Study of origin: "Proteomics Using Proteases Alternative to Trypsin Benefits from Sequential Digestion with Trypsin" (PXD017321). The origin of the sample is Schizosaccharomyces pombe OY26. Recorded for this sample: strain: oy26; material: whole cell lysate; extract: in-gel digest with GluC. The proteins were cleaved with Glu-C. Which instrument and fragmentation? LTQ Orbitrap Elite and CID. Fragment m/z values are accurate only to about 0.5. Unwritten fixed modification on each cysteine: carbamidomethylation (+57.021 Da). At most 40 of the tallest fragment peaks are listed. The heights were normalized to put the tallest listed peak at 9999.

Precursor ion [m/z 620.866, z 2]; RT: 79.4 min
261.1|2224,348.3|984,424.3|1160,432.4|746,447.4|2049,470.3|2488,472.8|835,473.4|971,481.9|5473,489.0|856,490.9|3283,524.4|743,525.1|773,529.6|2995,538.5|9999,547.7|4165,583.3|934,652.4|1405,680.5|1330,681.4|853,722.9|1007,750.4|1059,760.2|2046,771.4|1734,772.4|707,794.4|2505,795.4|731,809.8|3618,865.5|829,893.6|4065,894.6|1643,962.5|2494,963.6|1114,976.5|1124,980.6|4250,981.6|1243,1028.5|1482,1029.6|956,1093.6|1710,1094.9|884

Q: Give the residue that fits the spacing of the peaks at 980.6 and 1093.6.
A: A residue mass of 113.1, that of leucine or isoleucine (L/I), matches the observed gap of 113.0.

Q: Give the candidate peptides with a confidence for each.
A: VITRPLNVSLE (99%)

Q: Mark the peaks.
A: 261.1 y2 | 348.3 y3 | 771.4 y7 | 1028.5 y9 | 470.3 b4 | 680.5 b6 | 794.4 b7 | 893.6 b8 | 980.6 b9 | 490.9 b9 2+ | 1093.6 b10 | 962.5 b9-H2O | 652.4 a6 | 865.5 a8 | 447.4 b8 2+ or y4 | 772.4 y7 isotope | 795.4 b7 isotope | 894.6 b8 isotope | 981.6 b9 isotope | 1029.6 y9 isotope

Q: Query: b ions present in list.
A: b4, b6, b7, b8, b9 and b10.

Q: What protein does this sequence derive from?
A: Protein psi1 (psi1, Q09912), residues 206 to 216.

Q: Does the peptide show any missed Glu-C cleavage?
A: No, none.

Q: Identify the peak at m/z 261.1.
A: The peak at m/z 261.1 is y2: the last 2 residues (LE), charge 1+.